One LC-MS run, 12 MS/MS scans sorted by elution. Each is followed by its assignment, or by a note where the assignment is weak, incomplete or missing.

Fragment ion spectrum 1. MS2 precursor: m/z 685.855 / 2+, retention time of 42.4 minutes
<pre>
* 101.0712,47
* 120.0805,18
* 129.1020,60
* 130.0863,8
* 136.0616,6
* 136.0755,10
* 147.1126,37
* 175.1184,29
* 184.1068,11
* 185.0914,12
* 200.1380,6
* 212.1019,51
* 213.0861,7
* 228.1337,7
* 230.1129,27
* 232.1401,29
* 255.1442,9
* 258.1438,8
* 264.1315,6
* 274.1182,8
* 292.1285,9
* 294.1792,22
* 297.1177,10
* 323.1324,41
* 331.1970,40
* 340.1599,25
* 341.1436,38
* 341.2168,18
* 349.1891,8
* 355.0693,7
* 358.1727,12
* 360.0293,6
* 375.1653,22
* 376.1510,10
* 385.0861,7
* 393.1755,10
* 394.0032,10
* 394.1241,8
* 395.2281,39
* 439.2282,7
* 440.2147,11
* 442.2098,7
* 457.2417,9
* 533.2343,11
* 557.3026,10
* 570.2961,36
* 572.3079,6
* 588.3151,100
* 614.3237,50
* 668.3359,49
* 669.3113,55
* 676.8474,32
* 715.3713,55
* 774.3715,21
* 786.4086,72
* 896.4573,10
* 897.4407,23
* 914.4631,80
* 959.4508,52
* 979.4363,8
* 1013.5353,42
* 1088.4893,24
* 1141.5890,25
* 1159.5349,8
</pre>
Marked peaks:
| m/z | ion |
|---|---|
| 175.1184 | y1 |
| 232.1401 | y2 |
| 557.3026 | y5 |
| 614.3237 | y6 |
| 715.3713 | y7 |
| 786.4086 | y8 |
| 914.4631 | y9 |
| 1013.5353 | y10 |
| 1141.5890 | y11 |
| 230.1129 | b2 |
| 358.1727 | b3 |
| 457.2417 | b4 |
| 896.4573 | y9-18 |
| 897.4407 | y9-17 |
| 212.1019 | b2-18 |
| 213.0861 | b2-17 |
| 340.1599 | b3-18 |
| 341.1436 | b3-17 |
| 439.2282 | b4-18 |
| 440.2147 | b4-17 |
| 101.0712 | a1 |
| 676.8474 | p-18^2 |
| 200.1380 | QV-28 internal |
| 228.1337 | QV internal |
Interpretation: QTQVQATGPEVGR [very high, 99%]
Observed mass: 1369.695 Da
Cleavage: one end was not made by the enzyme
Order taken from the database: Q1-T2, P9-V11

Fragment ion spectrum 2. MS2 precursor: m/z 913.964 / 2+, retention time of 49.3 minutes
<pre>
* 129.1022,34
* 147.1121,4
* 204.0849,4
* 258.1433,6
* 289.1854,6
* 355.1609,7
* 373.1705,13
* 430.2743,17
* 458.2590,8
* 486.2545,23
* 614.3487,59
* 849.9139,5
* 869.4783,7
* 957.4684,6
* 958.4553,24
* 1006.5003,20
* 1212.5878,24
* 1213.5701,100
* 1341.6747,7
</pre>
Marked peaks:
| m/z | ion |
|---|---|
| 147.1121 | y1 |
| 289.1854 | y3 |
| 958.4553 | y9 |
| 1213.5701 | y12 |
| 1341.6747 | y13 |
| 849.9139 | y16^2 |
| 258.1433 | b2 |
| 373.1705 | b3 |
| 486.2545 | b4 |
| 614.3487 | b5 |
| 869.4783 | b8 |
| 129.1022 | y1-18 |
| 355.1609 | b3-18 |
| 458.2590 | a4 |
Interpretation: KEDLKPSAPQ(+0.98)QEGEAAK [low, 50%]; alternatively KEDLKPSAPQQ(+0.98)EGEAAK [low, 45%]
Localization is not certain.
Observed mass: 1825.913 Da

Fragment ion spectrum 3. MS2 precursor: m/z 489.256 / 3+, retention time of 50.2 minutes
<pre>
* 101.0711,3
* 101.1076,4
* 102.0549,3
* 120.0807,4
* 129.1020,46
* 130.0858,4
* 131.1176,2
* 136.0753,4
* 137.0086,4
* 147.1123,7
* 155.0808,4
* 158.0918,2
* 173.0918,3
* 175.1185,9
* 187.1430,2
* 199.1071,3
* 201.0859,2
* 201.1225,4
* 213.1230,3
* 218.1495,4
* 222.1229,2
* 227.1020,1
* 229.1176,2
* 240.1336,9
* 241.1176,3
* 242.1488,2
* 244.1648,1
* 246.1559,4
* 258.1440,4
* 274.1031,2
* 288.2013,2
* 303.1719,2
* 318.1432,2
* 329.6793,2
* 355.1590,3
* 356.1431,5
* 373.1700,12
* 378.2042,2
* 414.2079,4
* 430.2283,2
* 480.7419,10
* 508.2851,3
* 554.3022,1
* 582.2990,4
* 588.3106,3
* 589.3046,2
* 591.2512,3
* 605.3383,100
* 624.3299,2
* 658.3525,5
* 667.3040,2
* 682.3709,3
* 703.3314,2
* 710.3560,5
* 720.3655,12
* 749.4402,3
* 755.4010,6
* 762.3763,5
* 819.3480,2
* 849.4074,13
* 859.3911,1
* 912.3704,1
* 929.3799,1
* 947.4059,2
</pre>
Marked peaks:
| m/z | ion |
|---|---|
| 175.1185 | y1 |
| 246.1559 | y2 |
| 658.3525 | y6 |
| 329.6793 | y6^2 |
| 755.4010 | y7 |
| 378.2042 | y7^2 |
| 414.2079 | b3 |
| 582.2990 | b5 |
| 710.3560 | b6 |
| 158.0918 | y1-17 |
| 554.3022 | a5 |
| 101.0711 | imm Q |
| 102.0549 | imm E |
Interpretation: RQEPAQPPISDAR isolated at M+1 [moderate, 75%]
Observed mass: 1464.746 Da (M+1 peak)

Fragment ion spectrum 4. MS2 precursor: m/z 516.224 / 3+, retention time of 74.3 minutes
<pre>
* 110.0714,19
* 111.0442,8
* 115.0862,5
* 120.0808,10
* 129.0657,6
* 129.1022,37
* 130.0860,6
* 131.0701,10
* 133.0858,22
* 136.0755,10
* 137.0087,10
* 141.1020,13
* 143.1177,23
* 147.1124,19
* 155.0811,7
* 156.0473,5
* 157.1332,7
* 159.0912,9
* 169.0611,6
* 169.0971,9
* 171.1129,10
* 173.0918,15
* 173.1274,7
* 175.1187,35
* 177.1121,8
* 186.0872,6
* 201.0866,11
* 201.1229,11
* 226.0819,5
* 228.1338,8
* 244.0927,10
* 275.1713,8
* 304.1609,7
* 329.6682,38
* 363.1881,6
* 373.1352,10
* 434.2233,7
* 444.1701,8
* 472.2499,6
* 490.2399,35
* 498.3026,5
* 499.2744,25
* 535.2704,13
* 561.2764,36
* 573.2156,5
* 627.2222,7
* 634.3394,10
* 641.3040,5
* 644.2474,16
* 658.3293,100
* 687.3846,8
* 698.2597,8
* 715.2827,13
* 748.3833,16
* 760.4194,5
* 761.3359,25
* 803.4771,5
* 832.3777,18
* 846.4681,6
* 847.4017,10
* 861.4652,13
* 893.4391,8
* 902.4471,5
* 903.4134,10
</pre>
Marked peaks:
| m/z | ion |
|---|---|
| 175.1187 | y1 |
| 304.1609 | y2 |
| 490.2399 | y3 |
| 561.2764 | y4 |
| 658.3293 | y5 |
| 329.6682 | y5^2 |
| 761.3359 | y6 |
| 832.3777 | y7 |
| 903.4134 | y8 |
| 201.0866 | b2 |
| 444.1701 | b4 |
| 573.2156 | b5 |
| 644.2474 | b6 |
| 715.2827 | b7 |
| 641.3040 | y5-17 |
| 627.2222 | b6-17 |
| 698.2597 | b7-17 |
| 173.0918 | a2 |
| 141.1020 | PA-28 internal |
| 169.0971 | PA internal |
| 226.0819 | EN-18 internal |
| 244.0927 | EN internal |
| 373.1352 | ENE internal |
| 159.0912 | imm W |
Interpretation: AENEEAAACPAWER [very high, 99%]
Observed mass: 1545.650 Da
Order taken from the database: A1-E2, N3-E4

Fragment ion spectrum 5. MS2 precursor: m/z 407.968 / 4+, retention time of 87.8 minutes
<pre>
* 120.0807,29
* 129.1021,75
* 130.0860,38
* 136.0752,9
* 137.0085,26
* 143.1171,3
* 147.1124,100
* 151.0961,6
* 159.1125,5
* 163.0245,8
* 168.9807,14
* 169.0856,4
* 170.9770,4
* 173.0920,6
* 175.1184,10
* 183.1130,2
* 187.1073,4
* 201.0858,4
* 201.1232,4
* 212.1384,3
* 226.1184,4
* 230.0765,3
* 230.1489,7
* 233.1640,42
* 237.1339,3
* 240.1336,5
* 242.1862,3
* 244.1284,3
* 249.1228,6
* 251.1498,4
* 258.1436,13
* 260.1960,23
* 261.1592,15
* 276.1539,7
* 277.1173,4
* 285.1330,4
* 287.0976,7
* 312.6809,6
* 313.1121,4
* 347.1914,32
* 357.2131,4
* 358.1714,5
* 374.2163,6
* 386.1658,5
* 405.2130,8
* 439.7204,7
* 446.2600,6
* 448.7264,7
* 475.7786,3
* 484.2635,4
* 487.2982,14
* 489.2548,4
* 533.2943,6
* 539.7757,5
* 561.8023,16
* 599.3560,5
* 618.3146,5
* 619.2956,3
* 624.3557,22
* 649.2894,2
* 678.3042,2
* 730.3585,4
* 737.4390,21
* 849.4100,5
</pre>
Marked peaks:
| m/z | ion |
|---|---|
| 147.1124 | y1 |
| 276.1539 | y2 |
| 347.1914 | y3 |
| 446.2600 | y4 |
| 533.2943 | y5 |
| 230.1489 | b2 |
| 405.2130 | b7^2 |
| 448.7264 | b8^2 |
| 129.1021 | y1-18 |
| 130.0860 | y1-17 |
| 258.1436 | y2-18 |
| 212.1384 | b2-18 |
| 439.7204 | b8-18^2 |
| 489.2548 | b9-18^2 |
| 539.7757 | b10-18^2 |
Interpretation: TKEN(+0.98)VVHSVTSVAEK [high, 90%]
Observed mass: 1627.843 Da
Order taken from the database: T1-K2, E3-H7, V9-T10

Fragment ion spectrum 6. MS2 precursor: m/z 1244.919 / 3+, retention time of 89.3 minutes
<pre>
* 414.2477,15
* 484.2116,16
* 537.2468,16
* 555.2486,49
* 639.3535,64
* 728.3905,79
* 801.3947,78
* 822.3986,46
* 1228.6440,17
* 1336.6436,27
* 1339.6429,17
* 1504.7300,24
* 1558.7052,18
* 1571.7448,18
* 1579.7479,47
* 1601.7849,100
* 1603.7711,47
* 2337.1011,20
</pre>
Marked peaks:
| m/z | ion |
|---|---|
| 414.2477 | y4 |
| 639.3535 | y6 |
| 1336.6436 | y13 |
| 1504.7300 | y15 |
| 1601.7849 | y16 |
| 801.3947 | y16^2 |
| 2337.1011 | y23 |
| 1579.7479 | y32^2 |
| 484.2116 | b6-18 |
| 555.2486 | b7-18 |
Interpretation: AGQGTSAPPEASPTAAPESSTSFPPAPTSGMSHPQPAAR isolated at M+2 [low, 60%]
Observed mass: 3731.735 Da (M+2 peak)

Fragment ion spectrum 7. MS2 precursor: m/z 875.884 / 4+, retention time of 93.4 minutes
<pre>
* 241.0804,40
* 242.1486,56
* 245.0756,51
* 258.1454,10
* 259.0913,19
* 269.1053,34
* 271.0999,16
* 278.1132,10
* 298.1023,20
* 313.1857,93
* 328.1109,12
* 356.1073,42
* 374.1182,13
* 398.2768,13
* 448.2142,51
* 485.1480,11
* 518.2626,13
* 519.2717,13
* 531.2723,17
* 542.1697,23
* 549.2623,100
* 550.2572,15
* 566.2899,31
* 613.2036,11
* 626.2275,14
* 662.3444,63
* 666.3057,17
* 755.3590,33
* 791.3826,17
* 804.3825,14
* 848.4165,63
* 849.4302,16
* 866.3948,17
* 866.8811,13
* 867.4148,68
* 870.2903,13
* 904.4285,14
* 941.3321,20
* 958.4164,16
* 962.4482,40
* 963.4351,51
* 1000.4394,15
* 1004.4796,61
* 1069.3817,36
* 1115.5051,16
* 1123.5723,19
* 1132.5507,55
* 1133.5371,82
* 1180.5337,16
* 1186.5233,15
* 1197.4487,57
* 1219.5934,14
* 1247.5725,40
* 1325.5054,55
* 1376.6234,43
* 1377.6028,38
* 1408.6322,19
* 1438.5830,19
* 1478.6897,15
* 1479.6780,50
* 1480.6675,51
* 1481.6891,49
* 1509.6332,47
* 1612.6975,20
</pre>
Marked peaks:
| m/z | ion |
|---|---|
| 448.2142 | y4 |
| 549.2623 | y5 |
| 662.3444 | y6 |
| 791.3826 | y7 |
| 848.4165 | y8 |
| 962.4482 | y9 |
| 1132.5507 | y11 |
| 1247.5725 | y12 |
| 1376.6234 | y13 |
| 245.0756 | b2 |
| 374.1182 | b3 |
| 356.1073 | b3-18 |
| 485.1480 | b4-18 |
| 542.1697 | b5-18 |
| 613.2036 | b6-18 |
Interpretation: EDEEGAFGEHGSQGTYSNTKEN(+0.98)GINGELTSADR [low, 55%]; alternatively EDEEGAFGEHGSQGTYSNTKENGIN(+0.98)GELTSADR [very low, 35%]
Observed mass: 3499.507 Da

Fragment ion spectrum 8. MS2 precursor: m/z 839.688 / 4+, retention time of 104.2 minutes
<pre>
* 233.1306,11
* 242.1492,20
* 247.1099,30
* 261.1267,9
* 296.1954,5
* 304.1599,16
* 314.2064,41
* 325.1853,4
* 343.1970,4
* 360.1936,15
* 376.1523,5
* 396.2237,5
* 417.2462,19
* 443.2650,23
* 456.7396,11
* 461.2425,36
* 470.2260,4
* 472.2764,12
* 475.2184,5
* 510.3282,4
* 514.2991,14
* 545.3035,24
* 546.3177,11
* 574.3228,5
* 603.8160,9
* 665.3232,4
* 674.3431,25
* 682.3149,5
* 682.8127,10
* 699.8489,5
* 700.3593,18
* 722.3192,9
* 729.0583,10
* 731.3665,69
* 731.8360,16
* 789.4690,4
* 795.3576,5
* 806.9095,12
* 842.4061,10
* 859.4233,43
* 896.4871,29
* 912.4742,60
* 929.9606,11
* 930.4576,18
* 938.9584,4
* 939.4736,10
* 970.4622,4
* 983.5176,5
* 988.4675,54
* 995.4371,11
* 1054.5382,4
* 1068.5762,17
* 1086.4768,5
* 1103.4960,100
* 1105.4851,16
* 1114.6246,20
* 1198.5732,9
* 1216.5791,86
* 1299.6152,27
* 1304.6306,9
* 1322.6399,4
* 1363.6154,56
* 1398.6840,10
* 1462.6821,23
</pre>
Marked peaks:
| m/z | ion |
|---|---|
| 443.2650 | y4 |
| 514.2991 | y5 |
| 912.4742 | y9 |
| 456.7396 | y9^2 |
| 983.5176 | y10 |
| 1054.5382 | y11 |
| 325.1853 | b7^2 |
| 1114.6246 | b12 |
| 938.9584 | b20^2 |
| 929.9606 | b20-18^2 |
| 930.4576 | b20-17^2 |
Interpretation: APPASKPTPAPVPT(+79.97)PTGAASPLAAAAAPATEAPQAK isolated at M+2 [very low, 30%]; alternatively APPASKPTPAPVPTPTGAAS(+79.97)PLAAAAAPATEAPQAK isolated at M+2 [very low, 20%]; alternatively APPASKPT(+79.97)PAPVPTPTGAASPLAAAAAPATEAPQAK isolated at M+2 [very low, 5%]
Localization is not certain.
Observed mass: 3354.723 Da (M+2 peak)

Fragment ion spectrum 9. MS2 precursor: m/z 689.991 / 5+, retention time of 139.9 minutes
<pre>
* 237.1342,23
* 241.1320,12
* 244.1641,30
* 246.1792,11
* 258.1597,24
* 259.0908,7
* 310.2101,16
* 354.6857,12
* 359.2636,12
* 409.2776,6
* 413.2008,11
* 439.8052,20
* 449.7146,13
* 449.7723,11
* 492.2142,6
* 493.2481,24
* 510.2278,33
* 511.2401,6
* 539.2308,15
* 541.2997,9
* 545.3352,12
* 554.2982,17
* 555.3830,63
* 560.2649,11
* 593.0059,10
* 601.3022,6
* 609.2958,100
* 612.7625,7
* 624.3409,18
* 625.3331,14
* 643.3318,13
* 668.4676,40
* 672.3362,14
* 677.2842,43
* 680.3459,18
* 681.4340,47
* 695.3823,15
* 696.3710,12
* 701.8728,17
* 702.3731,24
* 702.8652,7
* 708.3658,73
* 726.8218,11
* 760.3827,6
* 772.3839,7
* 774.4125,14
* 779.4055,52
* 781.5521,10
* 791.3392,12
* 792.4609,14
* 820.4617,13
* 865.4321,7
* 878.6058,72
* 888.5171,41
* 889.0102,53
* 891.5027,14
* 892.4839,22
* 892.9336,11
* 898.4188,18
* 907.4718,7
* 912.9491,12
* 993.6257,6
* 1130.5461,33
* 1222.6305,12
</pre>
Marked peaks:
| m/z | ion |
|---|---|
| 246.1792 | y2 |
| 359.2636 | y3 |
| 555.3830 | y5 |
| 668.4676 | y6 |
| 781.5521 | y7 |
| 878.6058 | y8 |
| 439.8052 | y8^2 |
| 993.6257 | y9 |
| 888.5171 | y16^2 |
| 237.1342 | b2 |
| 510.2278 | b5 |
| 609.2958 | b6 |
| 708.3658 | b7 |
| 354.6857 | b7^2 |
| 779.4055 | b8 |
| 701.8728 | b14^2 |
| 492.2142 | b5-18 |
| 310.2101 | LPV internal |
| 409.2776 | PVLV internal |
| 413.2008 | PESV internal |
| 541.2997 | PESVK internal |
| 624.3409 | PVKNQG internal |
| 702.3731 | b14^2 iso1 |
Interpretation: VHDSAVVAPVKNQGPVAPESVKNQDPILPVLVK isolated at M+1 [high, 85%]
Observed mass: 3444.919 Da (M+1 peak)
Order taken from the database: V1-H2, D3-A5, P9-G14, P15-A17, P18-Q24, P29-V30, V32-K33

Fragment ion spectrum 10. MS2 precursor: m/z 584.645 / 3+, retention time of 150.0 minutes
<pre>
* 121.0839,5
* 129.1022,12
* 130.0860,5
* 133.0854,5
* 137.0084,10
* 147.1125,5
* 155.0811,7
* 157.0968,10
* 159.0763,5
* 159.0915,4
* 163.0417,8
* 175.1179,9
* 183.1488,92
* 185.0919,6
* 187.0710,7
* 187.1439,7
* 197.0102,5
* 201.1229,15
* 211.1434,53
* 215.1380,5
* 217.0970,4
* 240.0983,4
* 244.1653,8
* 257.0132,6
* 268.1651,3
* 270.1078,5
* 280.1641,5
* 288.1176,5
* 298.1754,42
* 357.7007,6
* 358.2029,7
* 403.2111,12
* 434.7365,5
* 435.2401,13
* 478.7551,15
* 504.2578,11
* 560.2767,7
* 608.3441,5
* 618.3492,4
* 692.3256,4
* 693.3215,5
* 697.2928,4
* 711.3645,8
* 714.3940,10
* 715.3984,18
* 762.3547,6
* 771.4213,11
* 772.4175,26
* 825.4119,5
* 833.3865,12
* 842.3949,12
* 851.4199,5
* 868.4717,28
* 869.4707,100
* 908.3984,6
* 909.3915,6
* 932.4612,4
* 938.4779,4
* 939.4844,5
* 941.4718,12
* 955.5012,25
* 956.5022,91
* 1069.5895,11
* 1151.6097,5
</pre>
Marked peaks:
| m/z | ion |
|---|---|
| 147.1125 | y1 |
| 608.3441 | y6 |
| 711.3645 | y7 |
| 842.3949 | y8 |
| 941.4718 | y9 |
| 1151.6097 | y11 |
| 187.0710 | b2 |
| 288.1176 | b3 |
| 129.1022 | y1-18 |
| 130.0860 | y1-17 |
| 270.1078 | b3-18 |
| 159.0763 | a2 |
Interpretation: GETLLSPLVMCGPHGLK [high, 90%]
Observed mass: 1750.913 Da
Order taken from the database: G1-E2, L4-S6, P7-L8, G12-L16

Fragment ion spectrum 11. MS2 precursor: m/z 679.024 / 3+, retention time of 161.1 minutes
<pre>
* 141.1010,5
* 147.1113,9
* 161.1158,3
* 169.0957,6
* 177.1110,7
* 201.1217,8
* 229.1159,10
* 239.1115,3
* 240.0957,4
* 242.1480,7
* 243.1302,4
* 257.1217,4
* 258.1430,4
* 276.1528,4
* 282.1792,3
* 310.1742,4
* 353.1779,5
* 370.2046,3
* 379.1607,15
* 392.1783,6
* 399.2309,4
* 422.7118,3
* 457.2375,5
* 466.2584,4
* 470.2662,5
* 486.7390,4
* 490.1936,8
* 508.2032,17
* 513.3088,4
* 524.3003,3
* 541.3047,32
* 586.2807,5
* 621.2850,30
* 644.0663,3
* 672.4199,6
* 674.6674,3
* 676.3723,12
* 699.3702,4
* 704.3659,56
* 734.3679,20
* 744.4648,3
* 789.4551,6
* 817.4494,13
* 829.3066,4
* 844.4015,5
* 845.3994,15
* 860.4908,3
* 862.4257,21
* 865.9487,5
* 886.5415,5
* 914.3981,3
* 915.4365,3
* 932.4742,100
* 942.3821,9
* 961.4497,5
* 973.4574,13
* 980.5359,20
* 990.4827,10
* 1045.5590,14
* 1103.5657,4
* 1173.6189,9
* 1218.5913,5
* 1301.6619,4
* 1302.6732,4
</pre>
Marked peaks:
| m/z | ion |
|---|---|
| 147.1113 | y1 |
| 276.1528 | y2 |
| 379.1607 | y3 |
| 508.2032 | y4 |
| 621.2850 | y5 |
| 734.3679 | y6 |
| 862.4257 | y7 |
| 990.4827 | y8 |
| 1103.5657 | y9 |
| 1218.5913 | y10 |
| 399.2309 | b3 |
| 470.2662 | b4 |
| 541.3047 | b5 |
| 704.3659 | b6 |
| 817.4494 | b7 |
| 932.4742 | b8 |
| 1045.5590 | b9 |
| 1173.6189 | b10 |
| 1301.6619 | b11 |
| 258.1430 | y2-18 |
| 490.1936 | y4-18 |
| 845.3994 | y7-17 |
| 422.7118 | y7-18^2 |
| 973.4574 | y8-17 |
| 486.7390 | y8-18^2 |
| 699.3702 | b12-17^2 |
| 513.3088 | a5 |
| 676.3723 | a6 |
| 789.4551 | a7 |
| 201.1217 | LD-28 internal |
| 229.1159 | LD internal |
| 242.1480 | LQ internal |
| 243.1302 | LE internal |
| 257.1217 | QQ internal |
| 370.2046 | LQQ internal |
| 392.1783 | YLD internal |
| 1302.6732 | b11 iso1 |
Interpretation: RLEAAYLDLQQILECEK [very high, 99%]
Observed mass: 2034.050 Da
Order taken from the database: R1-E3

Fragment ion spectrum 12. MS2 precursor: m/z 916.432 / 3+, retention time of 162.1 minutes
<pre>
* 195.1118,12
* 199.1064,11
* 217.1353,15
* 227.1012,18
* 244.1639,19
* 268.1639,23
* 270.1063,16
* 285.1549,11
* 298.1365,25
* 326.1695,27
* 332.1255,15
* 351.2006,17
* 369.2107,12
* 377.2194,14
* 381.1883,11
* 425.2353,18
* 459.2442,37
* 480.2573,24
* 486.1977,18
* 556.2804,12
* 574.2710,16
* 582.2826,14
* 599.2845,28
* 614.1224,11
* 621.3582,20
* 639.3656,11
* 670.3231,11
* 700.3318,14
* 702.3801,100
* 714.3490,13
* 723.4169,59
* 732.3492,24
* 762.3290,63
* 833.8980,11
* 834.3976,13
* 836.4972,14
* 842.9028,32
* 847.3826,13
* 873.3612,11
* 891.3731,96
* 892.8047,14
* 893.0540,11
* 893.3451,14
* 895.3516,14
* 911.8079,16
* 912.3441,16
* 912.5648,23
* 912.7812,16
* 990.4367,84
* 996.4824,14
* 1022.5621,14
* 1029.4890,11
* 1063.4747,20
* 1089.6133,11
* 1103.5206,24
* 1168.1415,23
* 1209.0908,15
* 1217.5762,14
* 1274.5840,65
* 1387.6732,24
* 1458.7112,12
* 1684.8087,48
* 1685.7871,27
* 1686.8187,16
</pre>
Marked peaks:
| m/z | ion |
|---|---|
| 459.2442 | y3 |
| 574.2710 | y4 |
| 762.3290 | y6 |
| 891.3731 | y7 |
| 990.4367 | y8 |
| 1103.5206 | y9 |
| 1217.5762 | y10 |
| 1274.5840 | y11 |
| 1387.6732 | y12 |
| 1458.7112 | y13 |
| 1684.8087 | y15 |
| 842.9028 | y15^2 |
| 332.1255 | b3 |
| 486.1977 | b5 |
| 599.2845 | b6 |
| 700.3318 | b7 |
| 1063.4747 | b10 |
| 873.3612 | y7-18 |
| 833.8980 | y15-18^2 |
| 834.3976 | y15-17^2 |
| 199.1064 | EP-28 internal |
| 227.1012 | EP internal |
| 268.1639 | PGL internal |
| 270.1063 | DPG internal |
| 285.1549 | LGN internal |
| 298.1365 | PEA internal |
| 369.2107 | PGLT internal |
| 582.2826 | PEALGN internal |
Interpretation: ICDPGLTSFEPEALGNLVEGMDFHR [very high, 99%]
Observed mass: 2746.274 Da
Order taken from the database: I1-D3, P4-G5, S8-E10, P11-E12, G20-M21, F23-R25

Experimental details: Species in the dataset: Macaca mulatta and Rattus norvegicus. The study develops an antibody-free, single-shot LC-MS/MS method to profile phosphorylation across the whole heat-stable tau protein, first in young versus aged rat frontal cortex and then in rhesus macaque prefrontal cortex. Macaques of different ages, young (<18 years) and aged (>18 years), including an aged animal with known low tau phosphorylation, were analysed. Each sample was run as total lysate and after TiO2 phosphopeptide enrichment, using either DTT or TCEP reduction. Experimental condition: material: dorsolateral prefrontal cortex; time: 25.3 years of age; age group: aged; extract: heat-stable fraction, total lysate (unenriched). Proteins were digested with trypsin. MS used: Q Exactive.